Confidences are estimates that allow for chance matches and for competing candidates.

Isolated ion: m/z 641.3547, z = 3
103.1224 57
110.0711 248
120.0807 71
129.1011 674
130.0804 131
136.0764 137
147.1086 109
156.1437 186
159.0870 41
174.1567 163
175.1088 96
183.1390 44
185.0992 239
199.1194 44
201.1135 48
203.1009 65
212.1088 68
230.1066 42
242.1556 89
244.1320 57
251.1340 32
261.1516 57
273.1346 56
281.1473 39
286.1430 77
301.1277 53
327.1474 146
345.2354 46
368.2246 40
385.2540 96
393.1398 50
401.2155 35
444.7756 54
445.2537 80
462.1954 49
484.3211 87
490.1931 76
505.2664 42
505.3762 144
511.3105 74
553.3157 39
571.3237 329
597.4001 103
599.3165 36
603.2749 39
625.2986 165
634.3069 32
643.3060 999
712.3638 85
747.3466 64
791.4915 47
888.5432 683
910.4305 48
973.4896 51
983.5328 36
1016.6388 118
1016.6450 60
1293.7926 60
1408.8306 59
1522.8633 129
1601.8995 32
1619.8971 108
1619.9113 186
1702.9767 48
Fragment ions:
mz,ion
385.2540,y3
484.3211,y4
597.4001,y5
791.4915,y7
888.5432,y8
444.7756,y8++
1016.6388,y9
203.1009,b2
368.2246,y3-NH3
1601.8995,y14-NH3
286.1430,b3-H2O
175.1088,a2
393.1398,internal NDY
490.1931,internal PNDY
603.2749,internal PNDYL
110.0711,Imm-H
136.0764,Imm-Y
Proposed peptide: TTTPNDYLKPGHIVPLR (prob. 90%)
Molecular formula: C87H140N24O25

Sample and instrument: Protease used: trypsin.